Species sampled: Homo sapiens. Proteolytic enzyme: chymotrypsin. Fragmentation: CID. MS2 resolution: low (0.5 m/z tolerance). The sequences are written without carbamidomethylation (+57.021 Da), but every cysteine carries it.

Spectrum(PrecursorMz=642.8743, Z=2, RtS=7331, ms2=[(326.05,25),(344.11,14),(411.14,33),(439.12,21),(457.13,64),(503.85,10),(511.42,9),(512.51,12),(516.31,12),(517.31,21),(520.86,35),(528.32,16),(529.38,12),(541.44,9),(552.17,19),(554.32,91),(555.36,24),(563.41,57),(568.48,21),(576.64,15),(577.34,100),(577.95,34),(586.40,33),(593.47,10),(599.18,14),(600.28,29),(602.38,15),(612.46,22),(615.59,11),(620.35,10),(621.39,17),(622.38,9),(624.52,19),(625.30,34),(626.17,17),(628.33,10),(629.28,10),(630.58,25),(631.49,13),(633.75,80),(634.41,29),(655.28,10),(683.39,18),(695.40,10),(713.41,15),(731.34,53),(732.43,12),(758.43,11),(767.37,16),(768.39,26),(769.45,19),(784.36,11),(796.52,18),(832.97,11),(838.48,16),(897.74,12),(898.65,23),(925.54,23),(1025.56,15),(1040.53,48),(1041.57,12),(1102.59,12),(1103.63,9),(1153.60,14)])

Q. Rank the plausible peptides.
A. KIQAIELEDLL
Reliability: confident

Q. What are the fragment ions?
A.
b(9)++	520.86
b(5)	554.32
b(5) iso1	555.36
b(10)++	577.34
y(5)	602.38
p-H2O++	633.75
b(6)	683.39
y(6)	731.34
y(6) iso1	732.43
b(7)	796.52
b(8)	925.54
y(9)-H2O	1025.56
b(9)	1040.53
b(9) iso1	1041.57
b(10)	1153.60

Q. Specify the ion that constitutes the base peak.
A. Ion b(10)++ is the peak at m/z 577.34: the first 10 residues (KIQAIELEDL), charge 2+.